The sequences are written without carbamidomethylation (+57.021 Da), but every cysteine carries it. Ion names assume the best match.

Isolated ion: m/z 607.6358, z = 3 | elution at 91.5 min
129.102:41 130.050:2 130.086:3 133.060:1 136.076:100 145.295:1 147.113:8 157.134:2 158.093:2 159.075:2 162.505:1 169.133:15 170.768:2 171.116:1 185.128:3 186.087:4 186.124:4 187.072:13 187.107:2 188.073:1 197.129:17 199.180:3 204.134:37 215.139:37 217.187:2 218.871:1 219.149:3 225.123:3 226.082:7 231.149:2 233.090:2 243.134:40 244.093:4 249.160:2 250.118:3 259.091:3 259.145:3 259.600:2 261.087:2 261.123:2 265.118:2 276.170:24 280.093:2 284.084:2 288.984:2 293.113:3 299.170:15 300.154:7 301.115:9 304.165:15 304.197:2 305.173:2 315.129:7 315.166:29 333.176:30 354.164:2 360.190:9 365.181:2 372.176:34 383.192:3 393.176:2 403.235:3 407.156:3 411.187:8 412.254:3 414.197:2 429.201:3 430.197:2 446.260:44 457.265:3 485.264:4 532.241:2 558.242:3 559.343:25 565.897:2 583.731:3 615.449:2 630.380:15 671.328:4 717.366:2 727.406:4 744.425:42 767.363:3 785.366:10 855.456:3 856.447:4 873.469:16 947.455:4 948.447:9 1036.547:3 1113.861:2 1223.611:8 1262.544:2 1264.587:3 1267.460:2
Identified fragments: 147.113 -> y1, 204.134 -> y2, 333.176 -> y3, 446.260 -> y4, 559.343 -> y5, 630.380 -> y6, 744.425 -> y7, 873.469 -> y8, 243.134 -> b2, 372.176 -> b3, 485.264 -> b4, 671.328 -> b6, 785.366 -> b7, 1262.544 -> b11, 129.102 -> y1-H2O, 130.086 -> y1-NH3, 186.124 -> y2-H2O, 187.107 -> y2-NH3, 315.166 -> y3-H2O, 727.406 -> y7-NH3, 855.456 -> y8-H2O, 856.447 -> y8-NH3, 225.123 -> b2-H2O, 354.164 -> b3-H2O, 767.363 -> b7-H2O, 215.139 -> a2, 457.265 -> a4, 157.134 -> internal AI-CO, 158.093 -> internal NA-CO, 159.075 -> internal GE-CO, 185.128 -> internal AI, 186.087 -> internal NA, 187.072 -> internal GE, 226.082 -> internal EN-H2O, 244.093 -> internal EN, 259.091 -> internal EE, 265.118 -> internal YE-CO, 293.113 -> internal YE, 299.170 -> internal NAI, 300.154 -> internal ELG, 301.115 -> internal GEN, 315.129 -> internal ENA, 407.156 -> internal ENY, 412.254 -> internal NAII, 414.197 -> internal LGEN, 429.201 -> internal EELG, 136.076 -> imm(Y), 188.073 -> internal GE iso1
Possible identities:
1. IEELGENYENAIIEGK (prob. 99%)
Modifications: none
Monoisotopic mass: 1819.8840 Da
Bond coverage: 13 of 15
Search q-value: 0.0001
Protein's organism: Helicobacter pylori
Observed mass: 1819.886 Da
Order taken from the database: I1-E2, G5-E6

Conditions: Sample conditions: organism: Helicobacter pylori. Digestion was done with trypsin.